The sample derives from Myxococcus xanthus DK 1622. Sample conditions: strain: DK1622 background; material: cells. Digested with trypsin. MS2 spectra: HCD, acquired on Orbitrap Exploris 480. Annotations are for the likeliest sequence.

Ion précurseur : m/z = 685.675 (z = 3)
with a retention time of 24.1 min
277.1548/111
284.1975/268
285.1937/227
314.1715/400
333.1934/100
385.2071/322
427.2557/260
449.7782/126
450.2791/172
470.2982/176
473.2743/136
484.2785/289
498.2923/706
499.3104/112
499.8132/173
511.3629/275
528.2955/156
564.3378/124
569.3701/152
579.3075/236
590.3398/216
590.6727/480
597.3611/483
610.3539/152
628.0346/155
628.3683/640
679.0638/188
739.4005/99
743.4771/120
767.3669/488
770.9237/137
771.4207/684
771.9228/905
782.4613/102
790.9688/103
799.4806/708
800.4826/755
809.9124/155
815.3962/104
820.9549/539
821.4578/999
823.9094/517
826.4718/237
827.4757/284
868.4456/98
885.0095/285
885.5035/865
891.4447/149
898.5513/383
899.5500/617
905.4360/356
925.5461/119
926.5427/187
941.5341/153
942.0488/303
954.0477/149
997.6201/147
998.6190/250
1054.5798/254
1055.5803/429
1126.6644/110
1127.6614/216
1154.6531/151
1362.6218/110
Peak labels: 285.1937: b3 +VGK; 610.3539: b6 +PDI; 739.4005: b7 +E; 868.4456: b8 +E; 767.3669: b13^2+; 823.9094: b14^2+ +L; 905.4360: b15^2+ +Y; 815.3962: b14-17^2+
Ranked matches: {"VGKPDIEEKDMQYLYVQ": 0.85}
PTMs: none
Calculated monoisotopic mass: 2054.0030 Da
Intensity explained: 11%
Source protein: Elongation factor P (efp, Q1D0B7)
Residues: 63-79
Neutral mass: 2054.003 Da
Specificity: one end was not made by the enzyme
Order taken from the database: V1-K3, P4-I6, K9-Y13, V16-Q17